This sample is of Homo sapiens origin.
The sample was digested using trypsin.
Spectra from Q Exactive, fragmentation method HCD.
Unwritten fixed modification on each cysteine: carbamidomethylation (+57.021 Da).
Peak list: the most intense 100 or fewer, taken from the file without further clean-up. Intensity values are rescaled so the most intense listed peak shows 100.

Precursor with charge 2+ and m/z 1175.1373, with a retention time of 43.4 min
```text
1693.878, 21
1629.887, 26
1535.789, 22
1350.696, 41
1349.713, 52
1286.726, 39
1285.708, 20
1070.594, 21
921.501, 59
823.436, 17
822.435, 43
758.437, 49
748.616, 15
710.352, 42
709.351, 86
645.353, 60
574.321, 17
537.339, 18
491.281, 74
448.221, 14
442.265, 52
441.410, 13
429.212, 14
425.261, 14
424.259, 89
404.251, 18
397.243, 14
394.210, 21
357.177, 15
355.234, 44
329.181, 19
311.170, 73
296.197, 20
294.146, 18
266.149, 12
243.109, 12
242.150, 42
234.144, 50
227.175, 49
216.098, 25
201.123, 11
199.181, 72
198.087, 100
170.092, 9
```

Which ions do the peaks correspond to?
QS-H2O internal = 198.087, b4-H2O = 424.259, y7 = 709.351, y5 = 491.281, IQS-H2O internal = 311.170, a2 = 199.181, y7-CH4SO = 645.353, y9 = 921.501, y13 = 1349.713, b4 = 442.265, y2 = 234.144, y8-CH4SO = 758.437, b2 = 227.175, b3 = 355.234, y8 = 822.435, y7 isotope = 710.352, IQ internal = 242.150, y17-CH4SO = 1629.887, QS internal = 216.098, y15 = 1535.789, y17 = 1693.878, y13-CH4SO = 1285.708, IQS internal = 329.181, y4 = 404.251, b5-H2O = 537.339, y6-CH4SO = 574.321, y8 isotope = 823.436, b4-H2O isotope = 425.261, QN internal = 243.109, SI internal = 201.123

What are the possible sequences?
LIQSITGTSVSQNVVIAM(+15.99)SGISK [confident, 99%]